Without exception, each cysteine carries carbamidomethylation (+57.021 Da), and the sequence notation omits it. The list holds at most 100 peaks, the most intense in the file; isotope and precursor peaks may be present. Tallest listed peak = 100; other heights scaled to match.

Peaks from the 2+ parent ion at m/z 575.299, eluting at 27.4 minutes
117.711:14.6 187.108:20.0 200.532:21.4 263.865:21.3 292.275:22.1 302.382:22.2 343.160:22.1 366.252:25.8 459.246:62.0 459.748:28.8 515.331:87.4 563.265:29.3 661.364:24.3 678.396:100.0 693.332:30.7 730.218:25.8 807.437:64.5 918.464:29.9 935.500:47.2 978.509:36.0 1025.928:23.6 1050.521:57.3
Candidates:
1) VDQEYGGIIR (99%)
Theoretical neutral mass: 1148.5826 Da
Share of listed intensity explained: 67%
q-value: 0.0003
Protein's organism: Ferrimicrobium acidiphilum
Precursor neutral mass: 1148.583 Da
Specificity: one end was not made by the enzyme
Fragment assignments:
515.33: y_5
678.40: y_6
807.44: y_7
935.50: y_8
1050.52: y_9
343.16: b_3
661.36: y_6-NH3
918.46: y_8-NH3
459.25: y_8-H2O²⁺
187.11: a_2
459.75: y_8-H2O²⁺ M+1

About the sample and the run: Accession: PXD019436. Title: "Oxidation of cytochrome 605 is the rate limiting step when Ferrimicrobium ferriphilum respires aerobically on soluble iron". The sample is from Ferrimicrobium acidiphilum DSM 19497. Sample details: strain: DSM 19497; material: cells. The peptides come from proteins digested with trypsin. Fragmentation was carried out by HCD, with Orbitrap Fusion as the instrument.